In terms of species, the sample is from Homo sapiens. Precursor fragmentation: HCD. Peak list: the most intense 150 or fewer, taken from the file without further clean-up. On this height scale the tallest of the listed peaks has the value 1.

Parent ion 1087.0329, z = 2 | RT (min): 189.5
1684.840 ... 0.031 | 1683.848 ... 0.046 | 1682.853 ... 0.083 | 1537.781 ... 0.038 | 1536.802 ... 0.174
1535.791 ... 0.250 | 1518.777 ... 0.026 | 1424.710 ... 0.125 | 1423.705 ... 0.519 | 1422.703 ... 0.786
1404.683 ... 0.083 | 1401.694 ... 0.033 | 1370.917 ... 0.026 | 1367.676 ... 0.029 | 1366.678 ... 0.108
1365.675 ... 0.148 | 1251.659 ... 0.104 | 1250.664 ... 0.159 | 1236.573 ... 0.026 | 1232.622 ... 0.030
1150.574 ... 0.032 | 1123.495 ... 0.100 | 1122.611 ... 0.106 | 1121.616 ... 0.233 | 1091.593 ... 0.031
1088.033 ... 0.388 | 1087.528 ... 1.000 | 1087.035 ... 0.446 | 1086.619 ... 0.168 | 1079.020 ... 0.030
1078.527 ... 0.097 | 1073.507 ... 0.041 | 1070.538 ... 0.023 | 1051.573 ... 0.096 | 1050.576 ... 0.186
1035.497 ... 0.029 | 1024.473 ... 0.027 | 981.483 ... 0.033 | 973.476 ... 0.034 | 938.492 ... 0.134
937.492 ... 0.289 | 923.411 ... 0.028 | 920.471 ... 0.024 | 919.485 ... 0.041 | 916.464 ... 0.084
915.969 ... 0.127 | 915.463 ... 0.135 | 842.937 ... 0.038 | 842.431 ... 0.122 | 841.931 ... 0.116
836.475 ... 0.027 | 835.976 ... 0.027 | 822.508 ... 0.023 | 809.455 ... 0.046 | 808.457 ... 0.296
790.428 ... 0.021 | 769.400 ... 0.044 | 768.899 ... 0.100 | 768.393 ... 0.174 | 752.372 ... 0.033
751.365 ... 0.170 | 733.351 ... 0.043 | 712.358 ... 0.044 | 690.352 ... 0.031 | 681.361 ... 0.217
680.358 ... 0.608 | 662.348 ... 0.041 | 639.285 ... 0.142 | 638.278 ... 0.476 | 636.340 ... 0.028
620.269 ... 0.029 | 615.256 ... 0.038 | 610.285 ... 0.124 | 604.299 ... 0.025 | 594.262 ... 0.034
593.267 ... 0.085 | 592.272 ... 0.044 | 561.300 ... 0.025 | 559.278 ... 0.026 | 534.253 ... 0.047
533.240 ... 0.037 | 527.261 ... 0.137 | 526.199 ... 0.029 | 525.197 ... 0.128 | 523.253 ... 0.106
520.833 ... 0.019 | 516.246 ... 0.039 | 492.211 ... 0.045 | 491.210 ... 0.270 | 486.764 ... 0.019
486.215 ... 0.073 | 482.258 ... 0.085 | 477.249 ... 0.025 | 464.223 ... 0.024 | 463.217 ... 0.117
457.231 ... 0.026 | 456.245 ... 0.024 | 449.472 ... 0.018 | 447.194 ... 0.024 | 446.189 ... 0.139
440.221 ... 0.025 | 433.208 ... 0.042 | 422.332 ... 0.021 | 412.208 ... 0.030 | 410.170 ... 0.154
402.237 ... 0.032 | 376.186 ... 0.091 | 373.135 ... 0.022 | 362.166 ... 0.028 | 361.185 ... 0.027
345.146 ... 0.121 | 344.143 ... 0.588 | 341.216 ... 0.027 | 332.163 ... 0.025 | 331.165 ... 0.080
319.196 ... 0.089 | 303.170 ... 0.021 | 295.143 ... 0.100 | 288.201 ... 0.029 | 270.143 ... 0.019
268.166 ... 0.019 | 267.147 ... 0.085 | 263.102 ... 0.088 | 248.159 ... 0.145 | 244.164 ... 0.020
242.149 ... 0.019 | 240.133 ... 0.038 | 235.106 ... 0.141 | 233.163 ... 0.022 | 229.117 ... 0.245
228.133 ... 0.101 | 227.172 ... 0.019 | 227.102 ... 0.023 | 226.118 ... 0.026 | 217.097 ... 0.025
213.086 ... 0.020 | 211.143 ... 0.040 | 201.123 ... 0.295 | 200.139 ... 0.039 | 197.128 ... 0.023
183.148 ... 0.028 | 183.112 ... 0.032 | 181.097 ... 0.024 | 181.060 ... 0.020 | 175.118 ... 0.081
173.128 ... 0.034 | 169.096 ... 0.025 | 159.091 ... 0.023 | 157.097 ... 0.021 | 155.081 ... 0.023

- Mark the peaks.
  y2	248.16
y3	319.20
y4	482.26
y6	680.36
y7	808.46
y8	937.49
y9	1050.58
y10	1121.62
y11	1250.66
y12	1365.68
y13	1422.70
y14	1535.79
y14++	768.39
y15	1682.85
y15++	841.93
y16++	915.46
b2	229.12
b3	344.14
b4	491.21
b5	638.28
b6	751.37
b8	923.41
b10	1123.50
b11	1236.57
y6-H2O	662.35
y8-H2O	919.49
y8-NH3	920.47
y13-H2O	1404.68
b5-H2O	620.27
b6-H2O	733.35
a2	201.12
a4	463.22
a5	610.29
p-NH3++	1078.53
p++	1087.04
YA internal	235.11
DF internal	263.10
FF-CO internal	267.15
FF internal	295.14
PTY internal	362.17
GDEA internal	373.14
LDF internal	376.19
DFF internal	410.17
FIGD internal	433.21
EKPT internal	456.25
LDFF internal	523.25
PTYAT internal	534.25
b3 iso1	345.15
a4 iso1	464.22
b4 iso1	492.21
b5 iso1	639.29
y6 iso1	681.36
b6 iso1	752.37
y14++ iso1	768.90
y14++ iso2	769.40
y7 iso1	809.46
y15++ iso1	842.43
y15++ iso2	842.94
y16++ iso1	915.97
y16++ iso2	916.46
y8 iso1	938.49
y9 iso1	1051.57
p-NH3++ iso1	1079.02
p++ iso1	1087.53
p++ iso2	1088.03
y10 iso1	1122.61
y11 iso1	1251.66
y12 iso1	1366.68
y12 iso2	1367.68
y13 iso1	1423.71
y13 iso2	1424.71
y14 iso1	1536.80
y15 iso1	1683.85
y15 iso2	1684.84

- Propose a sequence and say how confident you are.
  - DLDFFIGDEAIEKPTYATK 99%